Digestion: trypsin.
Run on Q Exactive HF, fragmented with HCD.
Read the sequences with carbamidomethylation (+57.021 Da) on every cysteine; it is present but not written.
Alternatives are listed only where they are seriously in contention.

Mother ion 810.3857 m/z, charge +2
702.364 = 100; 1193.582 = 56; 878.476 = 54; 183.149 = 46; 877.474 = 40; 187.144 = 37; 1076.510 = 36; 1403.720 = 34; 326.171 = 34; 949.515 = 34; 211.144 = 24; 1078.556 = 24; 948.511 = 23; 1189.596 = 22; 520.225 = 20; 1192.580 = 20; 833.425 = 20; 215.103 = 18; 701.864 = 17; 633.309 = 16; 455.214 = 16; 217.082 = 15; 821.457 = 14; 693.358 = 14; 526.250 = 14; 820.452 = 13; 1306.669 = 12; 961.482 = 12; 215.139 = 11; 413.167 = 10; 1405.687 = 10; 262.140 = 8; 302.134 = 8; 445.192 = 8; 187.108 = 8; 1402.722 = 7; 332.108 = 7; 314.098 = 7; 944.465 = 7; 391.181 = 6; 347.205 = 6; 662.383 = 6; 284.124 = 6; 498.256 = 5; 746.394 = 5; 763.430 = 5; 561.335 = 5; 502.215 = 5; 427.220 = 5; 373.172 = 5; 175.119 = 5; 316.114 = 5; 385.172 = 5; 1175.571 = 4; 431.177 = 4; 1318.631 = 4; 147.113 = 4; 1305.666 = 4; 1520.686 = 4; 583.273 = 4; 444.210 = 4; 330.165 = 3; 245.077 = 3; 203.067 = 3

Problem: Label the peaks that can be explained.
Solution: {"y1": 147.113, "a2": 187.108, "b2": 215.103, "y2": 262.140, "b3-H2O": 284.124, "b3": 302.134, "internal DSE-H2O": 314.098, "internal SEL": 330.165, "internal DSE": 332.108, "y3-H2O": 373.172, "y3": 391.181, "b4-H2O": 413.167, "b4": 431.177, "internal LDQS": 444.210, "internal DSEL": 445.192, "y4-H2O": 502.215, "y4": 520.225, "b5-H2O": 526.250, "y5": 633.309, "y6": 746.394, "y7": 833.425, "y8-NH3": 944.465, "y8": 961.482, "y9": 1076.510, "y10": 1189.596, "y11": 1318.631, "y13": 1520.686}

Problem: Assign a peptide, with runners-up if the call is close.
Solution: VDSELDQSLIEEDK
Conf.: 99%
Could also be: none found
Further peaks fit a co-eluting peptide: TIPLDEAGGTTTLTAR, 2+, precursor 808.93. Ions: y1 175.119, b2 215.139, y3 347.205, y5 561.335, y6 662.383, y7 763.430, y8 820.452, y9 877.474, y10 948.511, y12 1192.580, y13 1305.666, y14 1402.722